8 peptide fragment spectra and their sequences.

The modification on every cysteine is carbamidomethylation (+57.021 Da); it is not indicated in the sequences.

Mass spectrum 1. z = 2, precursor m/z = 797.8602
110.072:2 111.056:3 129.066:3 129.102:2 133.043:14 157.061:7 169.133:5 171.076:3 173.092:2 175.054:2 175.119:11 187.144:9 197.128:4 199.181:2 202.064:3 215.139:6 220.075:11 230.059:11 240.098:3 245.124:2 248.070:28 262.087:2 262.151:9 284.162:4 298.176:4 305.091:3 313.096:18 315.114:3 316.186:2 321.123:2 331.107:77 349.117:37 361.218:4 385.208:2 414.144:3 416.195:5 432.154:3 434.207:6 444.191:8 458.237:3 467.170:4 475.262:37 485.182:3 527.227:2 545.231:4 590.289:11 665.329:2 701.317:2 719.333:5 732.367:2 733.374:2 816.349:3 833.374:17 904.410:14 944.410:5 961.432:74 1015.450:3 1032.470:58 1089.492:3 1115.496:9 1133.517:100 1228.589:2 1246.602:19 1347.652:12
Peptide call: CSTITAGANEDNVSR
Est. probability: 99%
Ion assignments: 129.066 (internal AG), 133.043 (a1), 173.092 (internal TA), 175.119 (y1), 187.144 (internal TI-CO), 197.128 (internal TI-H2O), 215.139 (internal TI), 220.075 (a2), 230.059 (b2-H2O), 245.124 (y2-NH3), 248.070 (b2), 262.151 (y2), 298.176 (internal TIT-H2O), 316.186 (internal TIT), 321.123 (a3), 331.107 (b3-H2O), 349.117 (b3), 361.218 (y3), 444.191 (b4-H2O), 458.237 (y4-NH3), 475.262 (y4), 590.289 (y5), 665.329 (y13-H2O^2), 701.317 (y6-H2O), 719.333 (y6), 816.349 (y7-NH3), 833.374 (y7), 904.410 (y8), 944.410 (y9-NH3), 961.432 (y9), 1015.450 (y10-NH3), 1032.470 (y10), 1133.517 (y11), 1228.589 (y12-H2O), 1246.602 (y12), 1347.652 (y13)

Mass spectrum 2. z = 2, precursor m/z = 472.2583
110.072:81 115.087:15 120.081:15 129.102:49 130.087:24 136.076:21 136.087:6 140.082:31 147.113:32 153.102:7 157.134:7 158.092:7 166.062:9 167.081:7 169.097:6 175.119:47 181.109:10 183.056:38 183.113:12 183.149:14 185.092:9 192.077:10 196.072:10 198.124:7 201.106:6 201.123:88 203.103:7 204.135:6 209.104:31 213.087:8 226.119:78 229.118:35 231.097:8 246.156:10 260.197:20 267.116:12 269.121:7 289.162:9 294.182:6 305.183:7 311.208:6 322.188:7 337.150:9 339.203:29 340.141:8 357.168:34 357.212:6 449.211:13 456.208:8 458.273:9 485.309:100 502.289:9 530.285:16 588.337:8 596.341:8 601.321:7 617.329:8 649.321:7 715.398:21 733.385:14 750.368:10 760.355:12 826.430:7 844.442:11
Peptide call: VETEPQIK
Est. probability: 98%
Ion assignments: 129.102 (y1-H2O), 130.087 (y1-NH3), 147.113 (y1), 201.123 (a2), 229.118 (b2), 260.197 (y2), 339.203 (internal PQI), 456.208 (internal TEPQ), 485.309 (y4), 596.341 (y5-H2O), 715.398 (y6), 826.430 (y7-H2O), 844.442 (y7)

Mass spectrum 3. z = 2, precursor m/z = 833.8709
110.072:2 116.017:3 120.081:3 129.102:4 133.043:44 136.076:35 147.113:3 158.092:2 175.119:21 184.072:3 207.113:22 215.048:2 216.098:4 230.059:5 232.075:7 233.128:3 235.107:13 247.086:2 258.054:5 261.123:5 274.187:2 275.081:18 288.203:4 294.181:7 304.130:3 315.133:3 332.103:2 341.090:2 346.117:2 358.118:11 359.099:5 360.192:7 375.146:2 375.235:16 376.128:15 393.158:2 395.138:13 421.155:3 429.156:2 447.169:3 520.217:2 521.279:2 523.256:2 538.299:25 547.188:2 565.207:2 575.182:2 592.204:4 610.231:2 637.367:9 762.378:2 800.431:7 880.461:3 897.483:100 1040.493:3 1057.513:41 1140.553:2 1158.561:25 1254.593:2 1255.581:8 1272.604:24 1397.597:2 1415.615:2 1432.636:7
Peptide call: YACNTCPYVYSIR
Est. probability: 99%
Ion assignments: 133.043 (imm(C(cam))), 136.076 (imm(Y)), 158.092 (y1-NH3), 175.119 (y1), 207.113 (a2), 216.098 (internal NT), 232.075 (internal AC), 233.128 (internal PY-CO), 235.107 (b2), 247.086 (internal CN-CO), 261.123 (internal PY), 275.081 (internal CN), 288.203 (y2), 346.117 (internal ACN), 358.118 (internal CNT-H2O), 360.192 (internal PYV), 375.235 (y3), 376.128 (internal CNT), 395.138 (b3), 421.155 (internal CPY), 447.169 (internal ACNT), 523.256 (internal PYVY), 538.299 (y4), 610.231 (b5), 637.367 (y5), 800.431 (y6), 880.461 (y7-NH3), 897.483 (y7), 1040.493 (y8-NH3), 1057.513 (y8), 1140.553 (y9-H2O), 1158.561 (y9), 1254.593 (y10-H2O), 1255.581 (y10-NH3), 1272.604 (y10), 1415.615 (y11-NH3), 1432.636 (y11)

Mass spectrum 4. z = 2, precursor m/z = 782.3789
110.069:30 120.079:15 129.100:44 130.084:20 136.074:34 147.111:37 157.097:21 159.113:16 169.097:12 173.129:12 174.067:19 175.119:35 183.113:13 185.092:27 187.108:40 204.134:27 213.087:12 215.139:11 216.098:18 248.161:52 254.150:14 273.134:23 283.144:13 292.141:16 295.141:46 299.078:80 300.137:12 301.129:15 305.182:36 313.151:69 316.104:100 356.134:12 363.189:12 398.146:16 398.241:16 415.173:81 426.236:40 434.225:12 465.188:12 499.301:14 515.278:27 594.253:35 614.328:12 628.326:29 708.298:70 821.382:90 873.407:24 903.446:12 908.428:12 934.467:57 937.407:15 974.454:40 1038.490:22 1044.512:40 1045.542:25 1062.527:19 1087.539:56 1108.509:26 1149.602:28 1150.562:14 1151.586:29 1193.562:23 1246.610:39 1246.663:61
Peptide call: VSMPSQIINCETGK
Est. probability: 99%
Ion assignments: 130.084 (y1-NH3), 147.111 (y1), 159.113 (a2), 169.097 (b2-H2O), 187.108 (b2), 204.134 (y2), 295.141 (internal PSQ-H2O), 300.137 (b3-H2O), 305.182 (y3), 313.151 (internal PSQ), 426.236 (internal PSQI), 434.225 (y4), 594.253 (y5), 708.298 (y6), 821.382 (y7), 934.467 (y8), 1044.512 (y9-H2O), 1062.527 (y9), 1246.610 (y11)

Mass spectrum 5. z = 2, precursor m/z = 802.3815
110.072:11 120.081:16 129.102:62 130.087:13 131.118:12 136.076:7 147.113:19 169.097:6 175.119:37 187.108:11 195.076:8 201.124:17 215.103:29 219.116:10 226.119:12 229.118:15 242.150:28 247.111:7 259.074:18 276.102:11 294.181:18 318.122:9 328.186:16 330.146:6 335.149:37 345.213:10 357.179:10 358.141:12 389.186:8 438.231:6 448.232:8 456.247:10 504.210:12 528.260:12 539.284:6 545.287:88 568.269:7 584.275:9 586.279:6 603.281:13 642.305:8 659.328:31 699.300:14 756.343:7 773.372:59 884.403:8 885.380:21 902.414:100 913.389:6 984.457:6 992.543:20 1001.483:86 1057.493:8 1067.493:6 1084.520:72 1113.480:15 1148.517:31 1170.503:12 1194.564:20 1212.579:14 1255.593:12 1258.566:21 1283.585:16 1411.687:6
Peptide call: VDLQM(ox)VENNPICR
Est. probability: 99%
Ion assignments: 175.119 (y1), 187.108 (a2), 201.124 (internal DL-CO), 215.103 (b2), 219.116 (internal M(ox)V-CO), 229.118 (internal DL), 242.150 (internal LQ), 247.111 (internal M(ox)V), 276.102 (internal QM(ox)), 318.122 (y2-NH3), 328.186 (b3), 335.149 (y2), 357.179 (internal DLQ), 389.186 (internal LQM(ox)), 438.231 (b4-H2O), 448.232 (y3), 456.247 (b4), 504.210 (internal DLQM(ox)), 528.260 (y4-NH3), 539.284 (b5-CH4SO), 545.287 (y4), 603.281 (b5), 642.305 (y5-NH3), 659.328 (y5), 756.343 (y6-NH3), 773.372 (y6), 884.403 (y7-H2O), 885.380 (y7-NH3), 902.414 (y7), 984.457 (y8-NH3), 1001.483 (y8), 1084.520 (y9-CH4SO), 1148.517 (y9), 1212.579 (y10-CH4SO), 1258.566 (y10-H2O)

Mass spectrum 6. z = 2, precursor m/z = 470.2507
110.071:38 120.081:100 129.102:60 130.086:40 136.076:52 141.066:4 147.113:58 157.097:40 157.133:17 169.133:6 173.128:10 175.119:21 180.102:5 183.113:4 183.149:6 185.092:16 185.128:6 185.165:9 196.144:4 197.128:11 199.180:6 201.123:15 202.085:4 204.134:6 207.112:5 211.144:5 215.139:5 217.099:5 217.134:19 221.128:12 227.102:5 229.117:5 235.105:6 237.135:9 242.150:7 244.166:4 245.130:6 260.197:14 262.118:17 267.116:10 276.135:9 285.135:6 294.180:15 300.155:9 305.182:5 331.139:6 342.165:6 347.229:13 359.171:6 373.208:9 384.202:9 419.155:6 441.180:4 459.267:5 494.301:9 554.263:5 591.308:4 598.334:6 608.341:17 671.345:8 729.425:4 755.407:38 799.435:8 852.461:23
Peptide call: SPFNFSLK
Est. probability: 99%
Ion assignments: 120.081 (imm(F)), 129.102 (y1-H2O), 130.086 (y1-NH3), 147.113 (y1), 157.097 (a2), 173.128 (internal SL-CO), 183.113 (internal SL-H2O), 185.092 (b2), 201.123 (internal SL), 217.134 (internal PF-CO), 245.130 (internal PF), 260.197 (y2), 262.118 (internal FN), 347.229 (y3), 359.171 (internal PFN), 494.301 (y4), 591.308 (y5-NH3), 608.341 (y5), 755.407 (y6), 852.461 (y7)

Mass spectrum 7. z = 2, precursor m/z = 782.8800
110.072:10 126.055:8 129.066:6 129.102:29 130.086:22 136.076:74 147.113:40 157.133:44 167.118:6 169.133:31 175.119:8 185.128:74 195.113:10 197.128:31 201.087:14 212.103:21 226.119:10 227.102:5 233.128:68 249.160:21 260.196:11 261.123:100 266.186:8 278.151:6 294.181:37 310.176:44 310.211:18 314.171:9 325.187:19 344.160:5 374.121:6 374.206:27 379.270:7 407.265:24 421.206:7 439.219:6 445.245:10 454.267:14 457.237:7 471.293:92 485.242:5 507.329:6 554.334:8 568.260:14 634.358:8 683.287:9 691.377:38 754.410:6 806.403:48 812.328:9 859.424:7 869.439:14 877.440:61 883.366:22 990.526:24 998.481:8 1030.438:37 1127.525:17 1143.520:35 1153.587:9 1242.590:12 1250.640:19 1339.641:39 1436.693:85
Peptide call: GAPPVLFAEDEEYK
Est. probability: 99%
Ion assignments: 129.066 (b2), 129.102 (y1-H2O), 130.086 (y1-NH3), 136.076 (imm(Y)), 147.113 (y1), 226.119 (b3), 294.181 (internal PPV), 310.176 (y2), 310.211 (internal PVL), 374.121 (internal EDE), 407.265 (internal PPVL), 421.206 (y3-H2O), 439.219 (y3), 554.334 (internal PPVLF), 568.260 (y4), 683.287 (y5), 812.328 (y6), 883.366 (y7), 1030.438 (y8), 1143.520 (y9), 1242.590 (y10), 1339.641 (y11), 1436.693 (y12)

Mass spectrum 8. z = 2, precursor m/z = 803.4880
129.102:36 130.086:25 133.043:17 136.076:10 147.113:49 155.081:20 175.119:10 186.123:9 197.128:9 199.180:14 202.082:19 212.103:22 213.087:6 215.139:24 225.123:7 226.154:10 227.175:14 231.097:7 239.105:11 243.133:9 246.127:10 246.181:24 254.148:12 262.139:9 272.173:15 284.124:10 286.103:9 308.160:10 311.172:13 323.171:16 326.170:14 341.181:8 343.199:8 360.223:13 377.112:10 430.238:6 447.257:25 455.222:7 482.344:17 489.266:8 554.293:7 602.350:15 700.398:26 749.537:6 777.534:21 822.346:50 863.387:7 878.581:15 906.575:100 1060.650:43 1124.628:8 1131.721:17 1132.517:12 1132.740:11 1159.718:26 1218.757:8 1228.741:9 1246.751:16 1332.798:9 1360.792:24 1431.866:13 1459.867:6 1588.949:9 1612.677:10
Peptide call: LLVRPVVEPGVSNVK
Est. probability: 99%
Ion assignments: 129.102 (y1-H2O), 130.086 (y1-NH3), 147.113 (y1), 155.081 (internal PG), 197.128 (internal PV), 199.180 (a2), 202.082 (internal SN), 227.175 (b2), 246.181 (y2), 254.148 (internal PGV), 284.124 (internal EPG), 308.160 (internal VEP-H2O), 326.170 (internal VEP), 341.181 (internal PGVS), 343.199 (y3-NH3), 360.223 (y3), 447.257 (y4), 455.222 (internal PGVSN), 482.344 (b4), 554.293 (internal PGVSNV), 700.398 (y7), 749.537 (a7), 777.534 (b7), 878.581 (a8), 906.575 (b8), 1060.650 (b10), 1124.628 (y11), 1131.721 (a11), 1159.718 (b11), 1218.757 (a12), 1228.741 (b12-H2O), 1246.751 (b12), 1332.798 (a13), 1360.792 (b13), 1431.866 (a14), 1459.867 (b14)

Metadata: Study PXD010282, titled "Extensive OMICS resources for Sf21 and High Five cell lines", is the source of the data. The study's record names Spodoptera frugiperda and Trichoplusia ni. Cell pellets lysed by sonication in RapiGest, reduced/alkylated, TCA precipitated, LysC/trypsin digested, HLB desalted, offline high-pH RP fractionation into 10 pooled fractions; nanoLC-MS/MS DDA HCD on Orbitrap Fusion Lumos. The enzyme used for digestion was trypsin. The software merged each recognised isotope cluster into one peak at charge 1.